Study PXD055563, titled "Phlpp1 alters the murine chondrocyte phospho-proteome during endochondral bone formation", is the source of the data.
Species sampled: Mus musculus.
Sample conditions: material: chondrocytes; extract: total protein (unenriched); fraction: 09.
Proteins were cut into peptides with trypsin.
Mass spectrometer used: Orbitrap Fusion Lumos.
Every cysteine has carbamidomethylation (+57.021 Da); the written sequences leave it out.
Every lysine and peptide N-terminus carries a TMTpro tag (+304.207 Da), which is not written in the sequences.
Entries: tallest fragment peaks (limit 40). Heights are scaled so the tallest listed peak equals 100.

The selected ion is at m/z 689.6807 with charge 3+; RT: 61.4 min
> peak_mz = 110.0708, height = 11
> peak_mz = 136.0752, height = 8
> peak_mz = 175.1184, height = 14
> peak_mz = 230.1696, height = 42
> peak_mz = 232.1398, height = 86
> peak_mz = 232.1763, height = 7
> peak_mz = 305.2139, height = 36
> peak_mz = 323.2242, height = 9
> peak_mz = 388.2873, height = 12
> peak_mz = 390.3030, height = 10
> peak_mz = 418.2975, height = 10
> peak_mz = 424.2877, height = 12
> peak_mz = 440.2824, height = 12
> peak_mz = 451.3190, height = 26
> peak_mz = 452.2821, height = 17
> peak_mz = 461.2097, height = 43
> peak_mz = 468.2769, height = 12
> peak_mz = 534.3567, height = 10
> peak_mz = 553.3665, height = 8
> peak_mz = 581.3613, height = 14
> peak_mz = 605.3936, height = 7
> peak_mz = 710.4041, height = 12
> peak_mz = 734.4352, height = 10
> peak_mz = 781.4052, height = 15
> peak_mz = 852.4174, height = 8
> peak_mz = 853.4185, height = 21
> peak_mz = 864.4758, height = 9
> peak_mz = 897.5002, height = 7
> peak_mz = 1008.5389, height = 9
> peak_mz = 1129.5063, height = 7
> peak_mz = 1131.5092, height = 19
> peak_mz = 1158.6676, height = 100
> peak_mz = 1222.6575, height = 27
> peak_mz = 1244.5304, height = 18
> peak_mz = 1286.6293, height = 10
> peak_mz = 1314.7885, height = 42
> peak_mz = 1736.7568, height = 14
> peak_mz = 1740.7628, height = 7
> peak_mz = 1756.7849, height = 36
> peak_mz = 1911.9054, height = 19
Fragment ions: {"y1": 175.1184, "y2": 232.1398, "y4": 461.2097, "y6": 1008.5389, "y8": 1286.6293, "b1": 452.2821, "b4": 781.4052, "b9-NH3 2+": 852.4174, "a1": 424.2877, "imm Y": 136.0752, "cleaved tag": 305.2139}
Match: FVN(+0.98)DYDKDNDGR, 95%
Modified residues: deamidation on N3; Chemical formula: C77[13C]14H137N19[15N]4O31; Precursor error: +0.0 ppm; Share of listed intensity explained: 32%; Bond coverage: 6 of 11; Species: Mus musculus; Neutral mass: 2066.020 Da